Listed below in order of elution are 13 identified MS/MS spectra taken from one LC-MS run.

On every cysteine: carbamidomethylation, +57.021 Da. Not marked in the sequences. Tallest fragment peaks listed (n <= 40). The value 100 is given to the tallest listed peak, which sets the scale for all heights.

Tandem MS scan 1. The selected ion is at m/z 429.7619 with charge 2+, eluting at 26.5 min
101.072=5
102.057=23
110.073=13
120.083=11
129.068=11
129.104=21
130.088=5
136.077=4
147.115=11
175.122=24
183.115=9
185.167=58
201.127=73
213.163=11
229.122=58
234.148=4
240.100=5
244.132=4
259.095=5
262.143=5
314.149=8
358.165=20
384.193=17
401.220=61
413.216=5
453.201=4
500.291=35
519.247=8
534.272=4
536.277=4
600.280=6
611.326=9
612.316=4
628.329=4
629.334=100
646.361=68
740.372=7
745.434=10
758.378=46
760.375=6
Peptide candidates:
#1 LVGGAQVSK	high, 98%
Peak annotations:
y7-NH3	629.334
y7	646.361
a2	185.167
y1-H2O	129.104
b2	213.163
y1	147.115
y8	745.434
internal GGAQ	314.149
y1-NH3	130.088
imm Q	101.072
y2	234.148
Another precursor seems to contribute: VEEVPER (2+, m/z 429.23): y1 175.122, b2 229.122, b3 358.165, y3 401.220, y4 500.291, y6 758.378

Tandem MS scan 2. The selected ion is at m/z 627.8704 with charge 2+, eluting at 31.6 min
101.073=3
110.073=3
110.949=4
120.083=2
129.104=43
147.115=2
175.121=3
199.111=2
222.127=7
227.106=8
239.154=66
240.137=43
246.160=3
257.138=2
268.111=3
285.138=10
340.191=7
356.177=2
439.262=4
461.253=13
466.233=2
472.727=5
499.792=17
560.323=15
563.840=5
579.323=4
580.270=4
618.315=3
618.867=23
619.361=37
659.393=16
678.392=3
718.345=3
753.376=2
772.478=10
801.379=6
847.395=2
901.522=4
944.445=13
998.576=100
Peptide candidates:
#1 QKPEIVVGTAGR	high, 99%
Peak annotations:
y10	998.576
b2-H2O	239.154
b2-NH3	240.137
prec-NH3 2+	619.361
prec-H2O 2+	618.867
y10 2+	499.792
y7	659.393
y6	560.323
y5	461.253
y8	772.478
internal PE	227.106
internal PEI	340.191
y11 2+	563.840
b5-NH3	579.323
y9	901.522
internal PEIV	439.262
y1	175.121
b6-NH3	678.392
a1	101.073
internal PE-CO	199.111
b4-NH3	466.233

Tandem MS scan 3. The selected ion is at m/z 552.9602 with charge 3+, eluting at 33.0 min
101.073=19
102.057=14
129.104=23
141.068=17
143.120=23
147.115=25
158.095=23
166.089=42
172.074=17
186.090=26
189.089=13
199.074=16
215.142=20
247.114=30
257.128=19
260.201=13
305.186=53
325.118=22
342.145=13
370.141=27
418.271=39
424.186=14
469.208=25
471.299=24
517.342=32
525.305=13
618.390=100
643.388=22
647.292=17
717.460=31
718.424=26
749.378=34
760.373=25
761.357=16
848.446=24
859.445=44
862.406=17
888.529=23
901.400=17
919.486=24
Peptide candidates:
#1 KAAEEQEDLTAPAGVK	fairly high, 90%
Peak annotations:
y1	147.115
y5	471.299
y7	643.388
b8	901.400
y6-NH3	525.305

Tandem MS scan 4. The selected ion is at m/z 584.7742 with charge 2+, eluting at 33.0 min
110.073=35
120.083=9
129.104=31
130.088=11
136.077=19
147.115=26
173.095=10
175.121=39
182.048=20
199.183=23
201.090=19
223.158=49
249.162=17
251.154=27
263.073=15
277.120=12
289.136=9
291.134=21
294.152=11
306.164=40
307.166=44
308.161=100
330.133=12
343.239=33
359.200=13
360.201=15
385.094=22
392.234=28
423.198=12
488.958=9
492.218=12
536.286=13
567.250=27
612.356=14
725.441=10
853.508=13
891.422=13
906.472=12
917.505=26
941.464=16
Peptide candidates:
#1 DM[Oxidation]EQIIEM[Oxidation]K	fairly high, 90%
Peak annotations:
y1-H2O	129.104
y1	147.115
b2	263.073
y3-CH4SO	359.200
y4	536.286
y3	423.198
y7	906.472
y1-NH3	130.088
y2	294.152

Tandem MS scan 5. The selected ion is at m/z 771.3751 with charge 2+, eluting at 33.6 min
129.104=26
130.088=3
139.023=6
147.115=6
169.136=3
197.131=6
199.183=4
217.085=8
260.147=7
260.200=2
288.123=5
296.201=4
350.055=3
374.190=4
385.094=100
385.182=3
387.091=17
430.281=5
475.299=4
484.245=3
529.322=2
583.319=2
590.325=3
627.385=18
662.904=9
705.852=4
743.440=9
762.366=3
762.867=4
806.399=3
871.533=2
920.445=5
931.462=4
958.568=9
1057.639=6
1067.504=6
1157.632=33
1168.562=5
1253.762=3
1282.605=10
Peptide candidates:
#1 MKNTFNTDDTNLK	high, 99%
Peak annotations:
y1-H2O	129.104
y11	1282.605
b2	260.147
y1	147.115
y9	1067.504
y8	920.445
y10	1168.562
y4	475.299
prec-NH3 2+	762.867
b3	374.190
y12 2+	705.852
prec-H2O 2+	762.366
y5	590.325
y7	806.399
y1-NH3	130.088
y2	260.200
Another precursor seems to contribute: SEAPVVSKPAVETVK (2+, m/z 770.94): b2 217.085, b3 288.123, b5 484.245, b6 583.319, y7 743.440, y8 871.533, y9 958.568, y10 1057.639, y12 1253.762

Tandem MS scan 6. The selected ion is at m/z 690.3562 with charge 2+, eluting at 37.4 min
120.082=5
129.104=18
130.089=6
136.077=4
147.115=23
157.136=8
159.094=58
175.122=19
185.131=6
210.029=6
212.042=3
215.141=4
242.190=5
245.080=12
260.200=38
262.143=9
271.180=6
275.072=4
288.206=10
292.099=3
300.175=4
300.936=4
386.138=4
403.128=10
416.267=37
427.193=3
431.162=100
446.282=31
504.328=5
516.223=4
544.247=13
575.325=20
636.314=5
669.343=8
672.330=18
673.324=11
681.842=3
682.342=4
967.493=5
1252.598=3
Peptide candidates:
#1 ALTTEEVGAM[Oxidation]VDK	fairly high, 90%
Peak annotations:
y1	147.115
y2	262.143
a2	157.136
y1-NH3	130.089
b2	185.131
y6	636.314

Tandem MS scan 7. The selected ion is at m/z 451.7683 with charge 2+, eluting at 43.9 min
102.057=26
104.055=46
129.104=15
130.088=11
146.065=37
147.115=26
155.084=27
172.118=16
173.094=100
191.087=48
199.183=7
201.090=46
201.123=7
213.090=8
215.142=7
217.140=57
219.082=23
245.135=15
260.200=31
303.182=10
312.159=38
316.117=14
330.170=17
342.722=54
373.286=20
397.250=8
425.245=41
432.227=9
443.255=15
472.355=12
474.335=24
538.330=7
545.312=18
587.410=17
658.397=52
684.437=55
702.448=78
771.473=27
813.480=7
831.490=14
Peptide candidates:
#1 AEDITLLK	high, 99%
Peak annotations:
a2	173.094
y6	702.448
y6-H2O	684.437
y6-H2O 2+	342.722
b2	201.090
internal DIT-H2O	312.159
y2	260.200
y1	147.115
imm E	102.057
y4	474.335
y3	373.286
internal DIT	330.170
prec-NH3 2+	443.255
y1-H2O	129.104
y7	831.490
b3	316.117
y1-NH3	130.088
internal IT	215.142
y7-H2O	813.480

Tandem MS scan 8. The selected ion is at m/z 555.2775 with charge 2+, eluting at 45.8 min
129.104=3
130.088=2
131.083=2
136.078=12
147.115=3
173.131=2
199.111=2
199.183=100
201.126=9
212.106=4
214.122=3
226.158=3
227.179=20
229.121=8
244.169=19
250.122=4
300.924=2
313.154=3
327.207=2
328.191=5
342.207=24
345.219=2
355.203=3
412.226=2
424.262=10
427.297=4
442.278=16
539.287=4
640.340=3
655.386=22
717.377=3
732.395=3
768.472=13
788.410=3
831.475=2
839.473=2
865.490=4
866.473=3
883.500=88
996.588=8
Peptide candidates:
#1 GTYAYYMLK	fairly high, 90%
Peak annotations:
imm Y	136.078
y6	788.410
y1	147.115
y5	717.377
y1-NH3	130.088
a2	131.083

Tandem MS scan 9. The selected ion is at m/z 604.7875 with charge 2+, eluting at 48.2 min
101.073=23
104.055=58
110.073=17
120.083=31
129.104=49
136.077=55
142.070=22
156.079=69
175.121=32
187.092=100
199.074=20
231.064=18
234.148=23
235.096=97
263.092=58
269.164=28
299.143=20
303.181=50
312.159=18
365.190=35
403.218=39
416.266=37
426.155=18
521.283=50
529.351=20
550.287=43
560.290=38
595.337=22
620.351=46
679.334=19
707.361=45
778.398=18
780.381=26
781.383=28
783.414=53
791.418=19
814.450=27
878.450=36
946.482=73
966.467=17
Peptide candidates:
#1 MMYYVGVMSK	high, 99%
Peak annotations:
a2	235.096
y8	946.482
b2	263.092
imm M	104.055
imm Y	136.077
y7	783.414
y5	521.283
y1-H2O	129.104
y6	620.351
y3	365.190
y2	234.148
b3	426.155
Another precursor seems to contribute: ESLSDM[Oxidation]ILGAR (2+, m/z 604.31): y1 175.121, y3 303.181, y4 416.266, y5 529.351, y7 791.418, y8 878.450

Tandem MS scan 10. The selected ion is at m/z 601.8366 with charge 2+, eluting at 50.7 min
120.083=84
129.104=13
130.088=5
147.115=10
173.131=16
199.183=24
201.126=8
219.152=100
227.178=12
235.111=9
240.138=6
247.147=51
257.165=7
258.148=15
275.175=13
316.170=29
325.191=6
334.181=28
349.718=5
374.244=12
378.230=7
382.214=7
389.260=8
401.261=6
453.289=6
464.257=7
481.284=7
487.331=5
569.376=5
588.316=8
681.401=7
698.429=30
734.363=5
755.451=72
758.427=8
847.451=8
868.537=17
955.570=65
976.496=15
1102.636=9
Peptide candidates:
#1 LLELETLDEK	fairly high, 90%
Peak annotations:
a2	199.183
y2-H2O	258.148
y8	976.496
y1-H2O	129.104
b2	227.178
y1	147.115
y7	847.451
y6	734.363
y1-NH3	130.088
Another precursor seems to contribute: VFSLGPNLVQK (2+, m/z 601.36): b2 247.147, y2 275.175, b3 334.181, y3 374.244, y4 487.331, y6 698.429, y7 755.451, y8 868.537, y9 955.570, y10 1102.636

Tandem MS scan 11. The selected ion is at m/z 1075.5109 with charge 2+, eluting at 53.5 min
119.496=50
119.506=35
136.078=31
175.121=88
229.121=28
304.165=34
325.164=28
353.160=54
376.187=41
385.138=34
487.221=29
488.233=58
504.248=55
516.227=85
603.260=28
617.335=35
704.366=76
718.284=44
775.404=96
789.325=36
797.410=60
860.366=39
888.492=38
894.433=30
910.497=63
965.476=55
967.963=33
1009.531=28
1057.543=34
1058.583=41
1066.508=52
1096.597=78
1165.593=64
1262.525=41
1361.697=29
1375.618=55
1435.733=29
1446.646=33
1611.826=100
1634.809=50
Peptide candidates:
#1 GGTHYSDAACELIASIQNDK	high, 99%
Peak annotations:
y7	775.404
b5	516.227
y6	704.366
a5	488.233
b13	1375.618
y4	504.248
b4	353.160
prec-H2O 2+	1066.508
b7	718.284
y3	376.187
b12	1262.525
b9	860.366
y8	888.492
b8	789.325
y5	617.335
y17 2+	967.963
b14	1446.646
imm Y	136.078
y4-NH3	487.221
y12	1361.697
a4	325.164
b6	603.260

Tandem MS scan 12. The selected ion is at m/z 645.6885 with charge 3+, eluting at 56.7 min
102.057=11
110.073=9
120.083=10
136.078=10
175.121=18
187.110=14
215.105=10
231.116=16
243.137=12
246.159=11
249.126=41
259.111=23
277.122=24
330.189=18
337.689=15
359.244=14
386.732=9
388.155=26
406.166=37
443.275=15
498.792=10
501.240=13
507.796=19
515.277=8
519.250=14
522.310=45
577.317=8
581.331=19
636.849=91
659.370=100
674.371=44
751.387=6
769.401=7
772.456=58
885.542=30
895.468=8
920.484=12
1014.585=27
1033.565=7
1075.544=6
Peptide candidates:
#1 KELSFDTVIIDPPSFAR	fairly high, 90%
Peak annotations:
y6	674.371
y1	175.121
y6 2+	337.689
b8	920.484
imm E	102.057
y2	246.159
imm F	120.083
y5	577.317
y16-NH3 2+	895.468
b9	1033.565
Another precursor seems to contribute: EFELLHYLAR (2+, m/z 645.85): b2 277.122, y3 359.244, b3 406.166, b4 519.250, y4 522.310, y5 659.370, b6 769.401, y6 772.456, y7 885.542, y8 1014.585

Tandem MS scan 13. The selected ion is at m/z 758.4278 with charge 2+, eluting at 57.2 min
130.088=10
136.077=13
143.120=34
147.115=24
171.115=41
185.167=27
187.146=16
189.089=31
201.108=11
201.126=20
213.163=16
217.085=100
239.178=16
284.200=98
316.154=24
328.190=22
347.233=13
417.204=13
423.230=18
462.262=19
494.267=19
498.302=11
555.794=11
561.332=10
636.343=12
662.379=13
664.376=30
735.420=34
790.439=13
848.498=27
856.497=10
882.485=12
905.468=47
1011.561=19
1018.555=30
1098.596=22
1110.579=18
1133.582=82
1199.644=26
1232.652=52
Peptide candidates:
#1 GIIVDIDQTVDSIK	high, 99%
Peak annotations:
b3	284.200
y10	1133.582
y11	1232.652
y8	905.468
b2	171.115
a2	143.120
y9	1018.555
internal IV-CO	185.167
y1	147.115
internal IVD	328.190
internal TV	201.126
y4	462.262
internal IV	213.163
y3	347.233
y7	790.439
y6	662.379
b5	498.302
y1-NH3	130.088
y5	561.332
Another precursor seems to contribute: SEVTSYIAGLAFEK (2+, m/z 757.91): b2 217.085, b3 316.154, b4 417.204, y3 423.230, y4 494.267, y6 664.376, y8 848.498, y9 1011.561, y10 1098.596, y11 1199.644

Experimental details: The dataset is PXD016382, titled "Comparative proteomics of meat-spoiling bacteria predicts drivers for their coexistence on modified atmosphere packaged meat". The sample: material: bacterial cells; medium: meat simulation medium; time: exponential growth phase. The digest was prepared with trypsin. The spectra come from Q Exactive HF-X, and fragmentation was by HCD.